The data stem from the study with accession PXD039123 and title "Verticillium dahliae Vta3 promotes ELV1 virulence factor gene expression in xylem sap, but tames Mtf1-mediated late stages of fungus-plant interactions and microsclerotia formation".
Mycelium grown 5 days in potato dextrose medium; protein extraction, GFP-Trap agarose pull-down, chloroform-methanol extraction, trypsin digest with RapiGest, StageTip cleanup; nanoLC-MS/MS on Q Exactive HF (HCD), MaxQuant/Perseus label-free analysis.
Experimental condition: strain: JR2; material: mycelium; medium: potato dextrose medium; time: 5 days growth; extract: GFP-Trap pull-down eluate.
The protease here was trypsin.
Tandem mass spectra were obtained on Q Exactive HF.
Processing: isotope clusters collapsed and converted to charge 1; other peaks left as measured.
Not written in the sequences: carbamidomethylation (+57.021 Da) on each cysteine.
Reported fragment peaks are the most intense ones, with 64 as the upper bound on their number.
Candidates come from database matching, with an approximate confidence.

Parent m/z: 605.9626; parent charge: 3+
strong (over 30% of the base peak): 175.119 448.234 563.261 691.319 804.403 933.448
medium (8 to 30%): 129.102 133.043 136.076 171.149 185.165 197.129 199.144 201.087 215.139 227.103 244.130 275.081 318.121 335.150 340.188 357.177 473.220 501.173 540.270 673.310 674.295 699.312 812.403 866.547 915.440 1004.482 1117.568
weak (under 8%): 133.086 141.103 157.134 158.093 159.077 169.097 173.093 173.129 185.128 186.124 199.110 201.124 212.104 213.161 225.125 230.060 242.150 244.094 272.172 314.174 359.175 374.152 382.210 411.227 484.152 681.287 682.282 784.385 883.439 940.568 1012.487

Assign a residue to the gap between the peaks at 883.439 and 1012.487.
Gap: 129.048 | Match: glutamate (E) | Residue mass: 129.043

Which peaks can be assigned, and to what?
691.319 y5+, 563.261 y4+, 448.234 y3+, 804.403 y6+, 175.119 y1+, 933.448 y7+, 699.312 b6+, 674.295 y5-NH3+, 335.150 y2+, 1004.482 y8+, 171.149 a2+, 227.103 internal-PE, 275.081 internal-CN, 473.220 b4+, 201.087 internal-AE, 673.310 y5-H2O+, 340.188 internal-PEL, 318.121 y2-NH3+, 199.144 b2+, 915.440 y7-H2O+, 812.403 b7+, 133.043 Imm-C(cam), 1117.568 y9+, 540.270 internal-PELAE, 501.173 internal-CNPE, 357.177 internal-IQD, 199.110 internal-PE-CO, 185.128 internal-LA, 242.150 internal-IQ, 682.282 b6-NH3+, 359.175 b3+, 157.134 internal-LA-CO, 244.094 internal-QD, 212.104 internal-NP, 411.227 internal-PELA, 314.174 internal-ELA, 374.152 internal-VCN, 158.093 y1-NH3+, 883.439 b8+, 1012.487 b9+, 173.093 internal-AE-CO

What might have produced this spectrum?
VVCNPELAEIQDICR (prob. 0.99)